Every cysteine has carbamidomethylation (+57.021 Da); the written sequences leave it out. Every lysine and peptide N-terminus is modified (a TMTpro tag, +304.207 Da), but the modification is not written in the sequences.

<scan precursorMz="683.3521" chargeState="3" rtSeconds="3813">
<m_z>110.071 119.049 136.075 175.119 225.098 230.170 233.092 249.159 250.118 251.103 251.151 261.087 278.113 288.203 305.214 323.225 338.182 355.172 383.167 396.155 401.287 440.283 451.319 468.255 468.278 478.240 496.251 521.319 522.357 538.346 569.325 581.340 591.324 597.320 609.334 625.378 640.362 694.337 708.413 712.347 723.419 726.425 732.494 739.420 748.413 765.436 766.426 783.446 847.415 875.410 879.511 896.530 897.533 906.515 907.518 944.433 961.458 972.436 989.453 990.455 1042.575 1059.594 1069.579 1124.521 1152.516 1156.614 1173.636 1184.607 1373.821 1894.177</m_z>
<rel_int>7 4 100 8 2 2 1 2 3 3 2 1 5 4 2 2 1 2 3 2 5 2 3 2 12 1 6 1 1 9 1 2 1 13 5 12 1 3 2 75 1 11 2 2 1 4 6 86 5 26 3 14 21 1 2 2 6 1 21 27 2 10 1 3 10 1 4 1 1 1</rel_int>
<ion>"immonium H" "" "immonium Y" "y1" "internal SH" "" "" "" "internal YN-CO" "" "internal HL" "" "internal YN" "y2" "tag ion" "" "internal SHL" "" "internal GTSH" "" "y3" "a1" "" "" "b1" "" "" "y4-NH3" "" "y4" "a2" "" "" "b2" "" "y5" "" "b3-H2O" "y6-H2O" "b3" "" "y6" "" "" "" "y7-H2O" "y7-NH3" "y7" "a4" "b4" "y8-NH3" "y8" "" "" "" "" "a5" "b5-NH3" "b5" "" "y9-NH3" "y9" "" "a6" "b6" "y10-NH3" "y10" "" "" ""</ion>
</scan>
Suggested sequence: YEN[Deamidated]YNYLGTSHLLR (firm)
Mods: deamidation on N3
Chemical formula: C87[13C]7H139N21[15N]2O28
Calculated mass: 2047.0335 Da
Precursor error: +0.5 ppm
Matched intensity: 82%
Backbone bonds with an ion: 13 of 13
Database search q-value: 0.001
Source protein: Cytochrome b-c1 complex subunit 2, mitochondrial (Uqcrc2, P32551)
Location: 70-83
Species: Rattus norvegicus
Measured neutral mass: 2047.034 Da

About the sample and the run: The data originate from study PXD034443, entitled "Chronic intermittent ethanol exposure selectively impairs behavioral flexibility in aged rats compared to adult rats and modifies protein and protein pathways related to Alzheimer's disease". organism=Rattus norvegicus. Experimental condition: material: hippocampus; time: young adult (8 weeks old at start); tmt mix: ethanol gavage and water gavage rats; fraction: 24. Proteins were proteolysed with trypsin. Acquisition was done on Q Exactive HF.